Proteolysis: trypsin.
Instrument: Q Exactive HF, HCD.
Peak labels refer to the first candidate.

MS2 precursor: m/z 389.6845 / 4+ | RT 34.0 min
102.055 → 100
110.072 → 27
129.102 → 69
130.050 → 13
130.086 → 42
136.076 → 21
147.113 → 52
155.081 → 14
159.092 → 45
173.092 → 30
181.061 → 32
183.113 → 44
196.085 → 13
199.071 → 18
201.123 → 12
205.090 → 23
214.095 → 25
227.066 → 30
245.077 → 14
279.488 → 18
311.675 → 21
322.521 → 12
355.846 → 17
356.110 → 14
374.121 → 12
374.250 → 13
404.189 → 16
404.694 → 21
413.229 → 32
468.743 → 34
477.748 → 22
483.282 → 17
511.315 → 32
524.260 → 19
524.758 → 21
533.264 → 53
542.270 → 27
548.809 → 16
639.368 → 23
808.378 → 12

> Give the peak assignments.
y1 = 147.11 | y3 = 374.25 | y4 = 511.32 | y5 = 639.37 | y6 2+ = 413.23 | y7 2+ = 477.75 | y8 2+ = 542.27 | b2 = 245.08 | b3 = 374.12 | y1-H2O = 129.10 | y1-NH3 = 130.09 | y2-NH3 = 201.12 | y5-NH3 2+ = 311.68 | y7-H2O 2+ = 468.74 | y8-H2O 2+ = 533.26 | b2-H2O = 227.07 | b3-H2O = 356.11 | a1 = 102.06 | imm(H) = 110.07 | imm(W) = 159.09

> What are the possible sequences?
1) EDEVEEWQHRAK (99%)

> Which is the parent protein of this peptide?
Ezrin (Ezr, P26040), residues 439 to 450.

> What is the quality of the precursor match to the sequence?
The computed m/z is 389.6838; the error is therefore +1.7 ppm.